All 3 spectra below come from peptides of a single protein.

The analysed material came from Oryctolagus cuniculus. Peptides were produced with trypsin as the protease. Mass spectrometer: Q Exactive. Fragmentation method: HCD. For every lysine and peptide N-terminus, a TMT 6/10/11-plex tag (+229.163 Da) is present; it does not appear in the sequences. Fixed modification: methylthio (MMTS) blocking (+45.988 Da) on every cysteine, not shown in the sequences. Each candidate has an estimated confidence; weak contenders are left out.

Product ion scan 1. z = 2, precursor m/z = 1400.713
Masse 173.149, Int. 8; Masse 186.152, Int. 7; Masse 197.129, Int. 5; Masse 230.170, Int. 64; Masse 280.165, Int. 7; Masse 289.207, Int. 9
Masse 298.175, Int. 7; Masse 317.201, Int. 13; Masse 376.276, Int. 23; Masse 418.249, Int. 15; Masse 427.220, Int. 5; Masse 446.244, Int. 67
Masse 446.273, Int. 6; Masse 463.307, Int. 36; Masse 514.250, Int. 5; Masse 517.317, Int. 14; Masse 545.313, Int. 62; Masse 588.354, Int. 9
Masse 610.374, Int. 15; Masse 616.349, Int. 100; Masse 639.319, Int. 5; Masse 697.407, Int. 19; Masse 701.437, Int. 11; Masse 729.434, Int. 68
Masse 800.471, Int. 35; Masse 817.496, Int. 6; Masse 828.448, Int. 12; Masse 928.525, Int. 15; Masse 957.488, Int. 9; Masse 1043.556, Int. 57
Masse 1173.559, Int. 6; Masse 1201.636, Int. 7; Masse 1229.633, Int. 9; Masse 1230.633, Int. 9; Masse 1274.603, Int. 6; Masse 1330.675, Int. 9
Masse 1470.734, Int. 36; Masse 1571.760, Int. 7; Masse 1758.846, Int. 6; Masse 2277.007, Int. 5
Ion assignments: 376.276 (y(1) +K), 463.307 (y(2) +S), 610.374 (y(3) +F), 697.407 (y(4) +S), 828.448 (y(5) +M), 957.488 (y(6) +E), 1173.559 (y(8) +ES), 1274.603 (y(9) +T), 1470.734 (y(11) +PV), 317.201 (b(1) +S), 446.244 (b(2) +E), 545.313 (b(3) +V), 616.349 (b(4) +A), 729.434 (b(5) +L), 800.471 (b(6) +A), 928.525 (b(7) +Q), 1043.556 (b(8) +D), 1229.633 (b(9) +W), 1330.675 (b(10) +T), 289.207 (a(1)), 418.249 (a(2)), 517.317 (a(3)), 588.354 (a(4)), 701.437 (a(5)), 1201.636 (a(9)), 197.129 (int(PV)), 280.165 (int(TPV-18)), 298.175 (int(TPV)), 427.220 (int(PVTE)), 514.250 (int(PVTES)), 230.170 (intact tag), 1230.633 (b(9) 13C)
Match: SEVALAQDWTPVTESEMSFSK, 99%

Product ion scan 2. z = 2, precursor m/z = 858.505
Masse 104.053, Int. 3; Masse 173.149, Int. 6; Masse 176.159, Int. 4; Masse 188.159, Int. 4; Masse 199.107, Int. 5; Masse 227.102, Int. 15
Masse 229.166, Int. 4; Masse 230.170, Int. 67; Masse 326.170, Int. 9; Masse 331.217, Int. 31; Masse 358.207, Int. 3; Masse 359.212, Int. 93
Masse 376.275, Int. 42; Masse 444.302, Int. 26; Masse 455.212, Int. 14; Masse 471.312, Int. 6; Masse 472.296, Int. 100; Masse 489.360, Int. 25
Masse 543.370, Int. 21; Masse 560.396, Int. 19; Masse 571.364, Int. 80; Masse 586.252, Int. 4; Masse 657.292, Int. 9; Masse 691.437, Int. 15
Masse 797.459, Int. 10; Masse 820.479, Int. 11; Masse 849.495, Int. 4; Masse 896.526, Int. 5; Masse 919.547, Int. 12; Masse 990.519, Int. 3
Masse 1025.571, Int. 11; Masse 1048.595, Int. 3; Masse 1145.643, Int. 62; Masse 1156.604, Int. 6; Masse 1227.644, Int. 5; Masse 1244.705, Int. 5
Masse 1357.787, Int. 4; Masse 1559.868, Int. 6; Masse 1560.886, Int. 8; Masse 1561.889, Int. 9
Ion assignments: 376.275 (y(1) +K), 489.360 (y(2) +L), 560.396 (y(3) +A), 691.437 (y(4) +M), 820.479 (y(5) +E), 919.547 (y(6) +V), 1048.595 (y(7) +E), 1145.643 (y(8) +P), 1244.705 (y(9) +V), 1357.787 (y(10) +I), 359.212 (b(1) +E), 472.296 (b(2) +I), 571.364 (b(3) +V), 797.459 (b(5) +PE), 896.526 (b(6) +V), 1025.571 (b(7) +E), 1156.604 (b(8) +M), 1227.644 (b(9) +A), 331.217 (a(1)), 444.302 (a(2)), 543.370 (a(3)), 849.495 (p-18^2+), 199.107 (int(PE-28)), 227.102 (int(PE)), 326.170 (int(VPE)), 455.212 (int(PEVE)), 586.252 (int(PEVEM)), 657.292 (int(PEVEMA)), 104.053 (imm M), 230.170 (intact tag)
Match: EIVPEVEMALK, 99%

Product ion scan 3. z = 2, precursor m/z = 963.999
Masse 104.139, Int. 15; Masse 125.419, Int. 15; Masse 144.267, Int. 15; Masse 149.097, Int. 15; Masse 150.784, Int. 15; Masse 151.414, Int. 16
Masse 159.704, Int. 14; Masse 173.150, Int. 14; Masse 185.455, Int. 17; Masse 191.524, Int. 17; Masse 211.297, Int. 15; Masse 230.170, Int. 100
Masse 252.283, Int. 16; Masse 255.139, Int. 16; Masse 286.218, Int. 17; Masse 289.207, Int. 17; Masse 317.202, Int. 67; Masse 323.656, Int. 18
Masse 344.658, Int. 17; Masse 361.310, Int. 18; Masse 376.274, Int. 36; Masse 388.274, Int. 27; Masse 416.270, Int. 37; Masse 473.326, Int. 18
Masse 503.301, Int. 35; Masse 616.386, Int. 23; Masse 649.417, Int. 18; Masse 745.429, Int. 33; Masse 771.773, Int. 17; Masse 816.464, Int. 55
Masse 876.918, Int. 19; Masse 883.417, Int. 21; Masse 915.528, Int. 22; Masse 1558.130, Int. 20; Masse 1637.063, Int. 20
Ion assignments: 376.274 (y(1) +K), 883.417 (y(6)), 317.202 (b(1) +S), 416.270 (b(2) +V), 503.301 (b(3) +S), 616.386 (b(4) +L), 745.429 (b(5) +E), 816.464 (b(6) +A), 915.528 (b(7) +V), 289.207 (a(1)), 388.274 (a(2)), 230.170 (intact tag)
Match: SVSLEAVESAACEK, 99%

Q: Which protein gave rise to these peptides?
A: Microtubule-associated protein (MAP4, A0A5F9CXY5).